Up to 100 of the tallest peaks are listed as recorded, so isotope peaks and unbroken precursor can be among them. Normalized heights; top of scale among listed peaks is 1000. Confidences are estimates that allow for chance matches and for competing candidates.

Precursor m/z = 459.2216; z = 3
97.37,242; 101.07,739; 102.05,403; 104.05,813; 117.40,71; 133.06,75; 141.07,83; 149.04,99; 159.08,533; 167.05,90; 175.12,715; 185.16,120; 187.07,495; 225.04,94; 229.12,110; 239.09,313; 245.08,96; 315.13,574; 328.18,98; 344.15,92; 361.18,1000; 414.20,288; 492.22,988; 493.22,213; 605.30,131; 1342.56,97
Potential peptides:
1. DAQVLDELMGER 0.99
PTMs: none
Theoretical neutral mass: 1374.6449 Da
Bond coverage: 7 of 11
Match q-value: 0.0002
From protein: Polyribonucleotide nucleotidyltransferase (pnp, Q8X9M3)
Order not fixed by the main ion series: D1-A2, L5-E7, G10-E11
Marked peaks:
175.12 → y1
361.18 → y3
492.22 → y4
605.30 → y5
187.07 → b2
315.13 → b3
414.20 → b4
344.15 → y3-17
159.08 → a2
229.12 → int. LD
245.08 → int. DE
328.18 → int. VLD
101.07 → imm(Q)
102.05 → imm(E)
104.05 → imm(M)
493.22 → y4 iso1

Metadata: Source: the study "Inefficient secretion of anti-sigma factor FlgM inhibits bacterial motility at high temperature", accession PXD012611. The sample was prepared from Escherichia coli. Sample conditions: run type: fraction series; material: cells; pool: peptides of all growth temperatures (37°C and 42°C); extract: high pH reversed-phase peptide fraction. Enzyme: trypsin. Run on Q Exactive.